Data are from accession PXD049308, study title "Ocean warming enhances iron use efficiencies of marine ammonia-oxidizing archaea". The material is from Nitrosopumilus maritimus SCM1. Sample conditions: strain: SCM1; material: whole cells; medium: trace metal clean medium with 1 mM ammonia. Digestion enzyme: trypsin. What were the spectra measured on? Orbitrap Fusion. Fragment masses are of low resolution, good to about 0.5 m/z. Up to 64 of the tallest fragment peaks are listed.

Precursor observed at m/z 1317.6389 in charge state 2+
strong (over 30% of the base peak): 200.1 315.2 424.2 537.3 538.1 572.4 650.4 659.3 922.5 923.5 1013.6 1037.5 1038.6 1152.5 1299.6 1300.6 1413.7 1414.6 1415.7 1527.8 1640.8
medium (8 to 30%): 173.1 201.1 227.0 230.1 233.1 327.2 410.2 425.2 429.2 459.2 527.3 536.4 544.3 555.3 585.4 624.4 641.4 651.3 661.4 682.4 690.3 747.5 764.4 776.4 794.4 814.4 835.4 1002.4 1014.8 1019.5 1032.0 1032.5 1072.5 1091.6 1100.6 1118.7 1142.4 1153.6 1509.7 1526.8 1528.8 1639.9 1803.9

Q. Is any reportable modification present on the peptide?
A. None to report.

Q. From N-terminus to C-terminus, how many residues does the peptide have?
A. Length: 24 residues.

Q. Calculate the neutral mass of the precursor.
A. That works out to 2633.263 Da: (m/z − 1.00728) × 2.

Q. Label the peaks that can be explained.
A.
* 764.4 = y7
* 922.5 = y9
* 1037.5 = y10
* 1152.5 = y11
* 1299.6 = y12
* 1413.7 = y13
* 1526.8 = y14
* 1639.9 = y15
* 1032.0 = y18 2+
* 315.2 = b3
* 572.4 = b6
* 230.1 = y2-H2O
* 747.5 = y7-NH3
* 1019.5 = y10-H2O
* 1509.7 = y14-NH3
* 410.2 = b4-H2O
* 555.3 = b6-NH3
* 814.4 = b8-H2O
* 1091.6 = b10-NH3
* 173.1 = a2
* 544.3 = a6
* 641.4 = a7
* 650.4 = y6 or y12 2+
* 923.5 = y9 isotope
* 1153.6 = y11 isotope
* 1414.6 = y13 isotope
* 1640.8 = y15 isotope

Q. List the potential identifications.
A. SLNIGSPYYIINFDDGTNTDSVTK (confidence 99%)

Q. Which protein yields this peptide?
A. PEP-utilising enzyme mobile domain-containing protein (Nmar_0660, A9A3C7), residues 140 to 163.

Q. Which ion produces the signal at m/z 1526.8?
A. Peak at m/z 1526.8, assigned y14: the last 14 residues (INFDDGTNTDSVTK), charge 1+.